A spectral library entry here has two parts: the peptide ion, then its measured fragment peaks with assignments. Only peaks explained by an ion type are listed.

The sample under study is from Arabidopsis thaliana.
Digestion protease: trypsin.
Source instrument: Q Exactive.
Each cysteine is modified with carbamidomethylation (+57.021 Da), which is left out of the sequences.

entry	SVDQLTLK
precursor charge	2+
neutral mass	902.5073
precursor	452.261
M/Z;Relative;label
72.081;21;imm V
74.061;5;imm T
84.045;5;imm Q-NH3
84.081;10;imm K-NH3
86.097;19;imm L/I
88.040;3;imm D
101.071;3;imm Q
129.102;16;y1-H2O
130.086;3;y1-NH3
147.112;10;y1
159.113;100;a2
187.107;15;b2
244.092;10;int DQ
260.197;5;y2
357.176;6;int DQL
361.244;8;y3
458.226;4;int DQLT
474.328;4;y4
585.358;3;y5-NH3
602.384;4;y5
717.414;30;y6
Assignment confidence: 99%

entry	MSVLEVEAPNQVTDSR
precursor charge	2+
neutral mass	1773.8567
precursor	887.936
M/Z;Relative;label
159.113;5;int SV-CO
185.165;4;int VL-CO
187.108;4;int SV
191.085;4;a2
201.069;11;b2-H2O
213.160;4;int VL
219.079;10;b2
229.119;5;int EV
243.134;17;int LE
262.151;36;y2
300.137;43;b3-H2O
300.190;4;int SVL
318.148;24;b3
342.202;12;int VLE
403.238;7;a4
429.237;7;int SVLE
431.233;6;b4
478.225;7;y4
542.268;8;b5-H2O
560.276;13;b5
577.294;4;y5
659.346;3;b6
899.422;3;y8-NH3
916.448;100;y8
987.484;68;y9
1098.511;5;y10-H2O
1116.527;77;y10
1215.595;54;y11
1326.625;7;y12-H2O
1344.642;38;y12
1457.720;15;y13
Assignment confidence: 99%

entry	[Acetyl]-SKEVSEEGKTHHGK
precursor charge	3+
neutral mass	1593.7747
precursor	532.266
M/Z;Relative;label
110.071;20;imm H
129.102;100;y1-H2O
130.087;8;y1-NH3
186.123;21;y2-H2O
204.134;20;y2
240.134;10;b2-H2O
341.192;25;y3
359.192;8;a3
369.177;14;b3-H2O
373.706;10;y7-H2O++
382.711;17;y7++
387.187;20;b3
478.252;8;y4
489.254;20;y13+++
526.263;15;precursor-H2O+++
555.272;23;y10++
579.303;18;y5
595.799;12;y11-H2O++
604.805;34;y11++
660.319;18;y12-H2O++
669.327;43;y12++
733.372;7;y13++
764.417;16;y7
893.456;7;y8
Assignment confidence: 99%